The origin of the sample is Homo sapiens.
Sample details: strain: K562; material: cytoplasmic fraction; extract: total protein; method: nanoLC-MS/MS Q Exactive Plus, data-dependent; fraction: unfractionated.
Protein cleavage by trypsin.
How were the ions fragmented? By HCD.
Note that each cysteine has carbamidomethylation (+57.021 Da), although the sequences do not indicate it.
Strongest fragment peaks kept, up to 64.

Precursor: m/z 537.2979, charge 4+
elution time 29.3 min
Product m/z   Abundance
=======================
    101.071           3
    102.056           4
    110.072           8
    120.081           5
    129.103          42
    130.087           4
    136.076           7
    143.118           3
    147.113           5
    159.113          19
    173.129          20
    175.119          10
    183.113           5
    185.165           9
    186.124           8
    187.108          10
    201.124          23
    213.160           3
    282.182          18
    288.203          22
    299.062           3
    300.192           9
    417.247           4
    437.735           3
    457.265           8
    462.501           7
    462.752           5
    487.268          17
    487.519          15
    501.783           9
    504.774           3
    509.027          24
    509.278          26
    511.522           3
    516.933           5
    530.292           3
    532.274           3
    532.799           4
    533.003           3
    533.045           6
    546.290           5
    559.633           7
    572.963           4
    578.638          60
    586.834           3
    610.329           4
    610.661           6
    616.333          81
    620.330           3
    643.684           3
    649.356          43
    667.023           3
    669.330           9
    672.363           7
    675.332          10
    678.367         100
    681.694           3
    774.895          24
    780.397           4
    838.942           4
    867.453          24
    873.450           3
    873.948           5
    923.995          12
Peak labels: y1 +R = 175.119, y2 +L = 288.203, y3 +E = 417.247, y4 +E = 546.290, y5 +E = 675.332, y7 2+ +AK = 437.735, y8 2+ +K = 501.783, y13 2+ = 774.895, y13 3+ = 516.933, y14 2+ +K = 838.942, y14 3+ = 559.633, y15 2+ +G = 867.453, y15 3+ = 578.638, y16 2+ +L = 923.995, y16 3+ = 616.333, y16 4+ = 462.501, y17 3+ +V = 649.356, y17 4+ = 487.268, y18 3+ +S = 678.367, y18 4+ = 509.027, b2 +IS = 201.124, b3 +V = 300.192, b17 3+ = 620.330, b2-H2O = 183.113, b3-H2O = 282.182, a2 = 173.129, precursor-H2O 4+ = 532.799, precursor-NH3 4+ = 533.045, internal-SV-CO = 159.113, internal-VL-CO = 185.165, internal-GK = 186.124, internal-SV = 187.108, internal-VL = 213.160, E immonium = 102.056, y16 4+ isotope = 462.752, y17 4+ isotope = 487.519, y18 4+ isotope = 509.278
Best match: ISVLGKGSMRDKAKEEELR (0.99)
Modified residues: none
Chemical formula: C90H160N28O30S
Theoretical neutral mass: 2145.1576 Da
Source protein: KH domain-containing, RNA-binding, signal transduction-associated protein 1 (KHDRBS1, Q07666)
Protein's organism: Homo sapiens
Neutral mass: 2145.162 Da
Residues the ladder does not order: G7-D11, A13-K14